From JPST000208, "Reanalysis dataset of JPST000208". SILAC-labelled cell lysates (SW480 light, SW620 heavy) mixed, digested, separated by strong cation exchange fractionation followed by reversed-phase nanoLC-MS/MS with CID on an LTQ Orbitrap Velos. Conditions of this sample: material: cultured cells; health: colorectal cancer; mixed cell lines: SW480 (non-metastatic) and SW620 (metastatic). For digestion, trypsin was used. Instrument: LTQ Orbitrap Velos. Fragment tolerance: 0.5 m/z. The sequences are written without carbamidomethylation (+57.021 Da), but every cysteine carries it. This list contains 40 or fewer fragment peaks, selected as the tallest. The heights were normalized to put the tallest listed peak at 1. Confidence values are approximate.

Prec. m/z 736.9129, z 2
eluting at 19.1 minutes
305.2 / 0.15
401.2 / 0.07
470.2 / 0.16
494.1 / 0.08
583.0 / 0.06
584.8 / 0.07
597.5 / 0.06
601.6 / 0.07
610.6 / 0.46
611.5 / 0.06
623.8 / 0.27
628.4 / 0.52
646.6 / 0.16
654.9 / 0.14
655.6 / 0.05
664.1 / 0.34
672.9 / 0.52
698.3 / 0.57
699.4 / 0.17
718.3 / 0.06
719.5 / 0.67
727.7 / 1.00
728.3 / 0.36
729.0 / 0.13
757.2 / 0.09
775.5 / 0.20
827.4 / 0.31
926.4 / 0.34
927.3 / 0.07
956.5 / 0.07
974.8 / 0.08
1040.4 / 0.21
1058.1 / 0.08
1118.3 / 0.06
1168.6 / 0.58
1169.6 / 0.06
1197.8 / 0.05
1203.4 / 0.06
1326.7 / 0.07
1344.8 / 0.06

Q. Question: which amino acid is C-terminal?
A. Lysine, K.

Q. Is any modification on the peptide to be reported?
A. Negative.

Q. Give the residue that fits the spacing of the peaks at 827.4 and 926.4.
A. Taking the difference yields 99.0, in agreement with valine (V), residue mass 99.1.

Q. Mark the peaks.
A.
y3	305.2
b4	470.2
b10²⁺	584.8
b11²⁺	628.4
y6	646.6
b12-H2O²⁺	654.9
b12²⁺	664.1
b6	698.3
b6+i	699.4
p-H2O²⁺	727.7
y7	775.5
b7	827.4
b8	926.4
b8+i	927.3
b9	1040.4
b10	1168.6
b10+i	1169.6
y11	1203.4
b12	1326.7

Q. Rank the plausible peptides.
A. LRAELDEVNKSAK [very strong, 99%]

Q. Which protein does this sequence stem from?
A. Lamin-B2 (LMNB2, Q03252), residues 124 to 136.

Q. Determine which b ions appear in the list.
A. b4, b6, b7, b8, b9, b10, b11 and b12.

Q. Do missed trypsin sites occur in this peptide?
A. Missed cleavages: 2; C-terminal to R2 and K10.